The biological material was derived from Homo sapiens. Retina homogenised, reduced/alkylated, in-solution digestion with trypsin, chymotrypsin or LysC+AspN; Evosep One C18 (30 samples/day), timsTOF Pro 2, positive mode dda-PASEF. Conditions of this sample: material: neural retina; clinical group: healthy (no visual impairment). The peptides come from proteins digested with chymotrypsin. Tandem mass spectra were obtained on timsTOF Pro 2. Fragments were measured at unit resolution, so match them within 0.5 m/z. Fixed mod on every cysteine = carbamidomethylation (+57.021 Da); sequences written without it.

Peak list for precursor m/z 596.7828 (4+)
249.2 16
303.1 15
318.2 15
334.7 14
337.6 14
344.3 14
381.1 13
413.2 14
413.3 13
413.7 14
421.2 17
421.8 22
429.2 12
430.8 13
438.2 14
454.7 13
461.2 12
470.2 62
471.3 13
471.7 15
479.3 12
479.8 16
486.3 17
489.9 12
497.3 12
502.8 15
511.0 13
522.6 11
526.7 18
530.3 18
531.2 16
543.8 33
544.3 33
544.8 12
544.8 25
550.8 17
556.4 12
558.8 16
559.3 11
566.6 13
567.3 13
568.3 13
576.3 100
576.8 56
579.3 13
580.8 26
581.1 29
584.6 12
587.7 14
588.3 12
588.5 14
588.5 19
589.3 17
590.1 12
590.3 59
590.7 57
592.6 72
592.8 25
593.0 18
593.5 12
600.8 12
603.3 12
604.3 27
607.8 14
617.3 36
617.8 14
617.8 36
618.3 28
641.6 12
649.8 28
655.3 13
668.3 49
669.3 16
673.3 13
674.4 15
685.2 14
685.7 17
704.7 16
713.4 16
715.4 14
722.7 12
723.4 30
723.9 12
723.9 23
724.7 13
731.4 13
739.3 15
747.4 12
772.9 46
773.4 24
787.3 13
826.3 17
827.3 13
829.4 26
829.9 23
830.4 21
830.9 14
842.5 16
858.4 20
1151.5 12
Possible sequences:
1) KLRFPAEDEFPDLSAHNNHM(+15.99) (prob. 99%)
Elemental formula: C104H154N30O33S | Precursor error: +0.2 ppm | Share of listed intensity explained: 25% | Organism: Homo sapiens | Stretches of unproven order: K1-A6, D8-E9, P11-D12, H16-N18, H19-M20
Fragment assignments: 303.1 y2 | 470.2 y8++ | 543.8 b9++ | 576.3 y10++ | 592.6 prec-H2O++++ | 617.3 b10++ | 649.8 y11++ | 668.3 y5 | 669.3 y5 13C | 713.4 b6 | 723.4 b12++ | 739.3 y6 | 826.3 y7 | 842.5 b7 | 1151.5 y10